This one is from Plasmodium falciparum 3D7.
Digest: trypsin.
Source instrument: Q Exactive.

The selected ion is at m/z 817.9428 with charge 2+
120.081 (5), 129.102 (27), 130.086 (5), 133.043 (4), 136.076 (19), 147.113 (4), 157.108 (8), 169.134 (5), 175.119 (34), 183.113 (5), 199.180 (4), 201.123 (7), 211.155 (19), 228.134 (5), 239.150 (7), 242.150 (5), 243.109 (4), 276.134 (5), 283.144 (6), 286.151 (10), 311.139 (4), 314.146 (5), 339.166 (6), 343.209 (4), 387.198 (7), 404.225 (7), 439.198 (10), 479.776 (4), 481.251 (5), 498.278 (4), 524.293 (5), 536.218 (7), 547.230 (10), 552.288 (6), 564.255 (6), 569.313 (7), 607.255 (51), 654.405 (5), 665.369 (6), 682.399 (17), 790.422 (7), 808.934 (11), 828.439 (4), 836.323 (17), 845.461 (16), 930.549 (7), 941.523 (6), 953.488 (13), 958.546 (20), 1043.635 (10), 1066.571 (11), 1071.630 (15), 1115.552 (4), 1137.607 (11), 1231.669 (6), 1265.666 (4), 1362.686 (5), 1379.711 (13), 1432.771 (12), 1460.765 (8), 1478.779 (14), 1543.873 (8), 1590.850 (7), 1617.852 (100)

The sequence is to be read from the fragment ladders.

The 2+ precursor at m/z 817.9428 corresponds to a neutral mass of 1633.871 Da.

In the y series, reading runs from the C-terminus and begins at water plus a proton (19.018):
y1 175.119: +156.101 = R
y? 404.225: +229.106 = a gap that may be Q + T (this step gives no order)
y? 564.255: +160.030 = C(+57.02)
y? 790.422: +226.167 = a mass that would fit L/I + L/I
y? 953.488: +163.066 = Y
y? 1066.571: +113.083 = L/I
y? 1137.607: +71.036 = A
y? 1265.666: +128.059 = Q
y? 1379.711: +114.045 = N
y? 1478.779: +99.068 = V
Subtract the last y ion from the whole peptide (MH+): 156.10 = R

Series: b; read from: N-terminus; start: a proton (1.007):
b? 498.278: +497.271 = an unassigned stretch
b? 569.313: +71.035 = A
b? 682.399: +113.086 = L/I
b? 845.461: +163.062 = Y
b? 958.546: +113.085 = L/I
b? 1071.630: +113.084 = L/I
b? 1231.669: +160.039 = C(+57.02)
b? 1460.765: +229.096 = a gap that may be Q + T (this step gives no order)
Last b ion to whole peptide (MH+, less water): 156.10 = R

Partial sequence: RVNQALYLLC(+57.02)<gap 229.096>R. I and L are not distinguished.

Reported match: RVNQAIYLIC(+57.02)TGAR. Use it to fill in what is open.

- TGA: calculated 229.106, observed 229.096
Peptide mass: 1633.872 Da (calculated).

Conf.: firm, 99%
Explained peaks: [(133.043, "imm(C(cam))"), (136.076, "imm(Y)"), (157.108, "y1-H2O"), (175.119, "y1"), (239.150, "b2-NH3"), (243.109, "int(NQ)"), (286.151, "y3-NH3"), (314.146, "int(NQA)"), (387.198, "y4-NH3"), (404.225, "y4"), (479.776, "b8(2+)"), (481.251, "b4-NH3"), (498.278, "b4"), (547.230, "y5-NH3"), (552.288, "b5-NH3"), (564.255, "y5"), (569.313, "b5"), (654.405, "a6"), (665.369, "b6-NH3"), (682.399, "b6"), (790.422, "y7"), (808.934, "prec-H2O(2+)"), (828.439, "b7-NH3"), (845.461, "b7"), (930.549, "a8"), (941.523, "b8-NH3"), (953.488, "y8"), (958.546, "b8"), (1043.635, "a9"), (1066.571, "y9"), (1071.630, "b9"), (1137.607, "y10"), (1231.669, "b10"), (1265.666, "y11"), (1362.686, "y12-NH3"), (1379.711, "y12"), (1432.771, "a13"), (1460.765, "b13"), (1478.779, "y13")]